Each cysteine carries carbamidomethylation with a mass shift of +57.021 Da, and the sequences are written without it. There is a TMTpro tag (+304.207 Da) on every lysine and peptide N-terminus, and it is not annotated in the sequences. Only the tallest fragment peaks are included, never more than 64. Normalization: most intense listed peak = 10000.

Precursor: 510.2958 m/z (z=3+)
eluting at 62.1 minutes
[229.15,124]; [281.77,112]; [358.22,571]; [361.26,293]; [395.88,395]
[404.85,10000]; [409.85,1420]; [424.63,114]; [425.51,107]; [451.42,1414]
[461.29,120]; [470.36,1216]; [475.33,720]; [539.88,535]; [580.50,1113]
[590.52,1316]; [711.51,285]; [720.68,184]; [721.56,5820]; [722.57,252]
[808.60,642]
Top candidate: SVVMPMEK - very strong
Precursor error: +0.4 ppm
Backbone bonds with an ion: 5 of 7
Observed mass: 1527.866 Da
Order not shown by the fragments: S1-V3
Matched peaks: 361.26 -> b4++ | 395.88 -> y4-H2O++ | 404.85 -> y4++ | 409.85 -> b5++ | 451.42 -> y1+ | 470.36 -> y5++ | 475.33 -> b6++ | 539.88 -> b7++ | 580.50 -> y2+ | 590.52 -> b3+ | 711.51 -> y3+ | 721.56 -> b4+ | 722.57 -> b4+ isotope | 808.60 -> y4+

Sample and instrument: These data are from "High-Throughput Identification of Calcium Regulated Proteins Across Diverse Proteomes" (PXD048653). Origin (species): Homo sapiens. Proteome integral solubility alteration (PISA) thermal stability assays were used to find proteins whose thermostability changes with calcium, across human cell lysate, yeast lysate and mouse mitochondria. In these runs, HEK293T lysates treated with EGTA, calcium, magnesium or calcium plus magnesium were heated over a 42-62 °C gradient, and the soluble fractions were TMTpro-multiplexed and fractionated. Digest: trypsin. Spectra were recorded on Orbitrap Eclipse using CID fragmentation. Fragment tolerance: 0.5 m/z.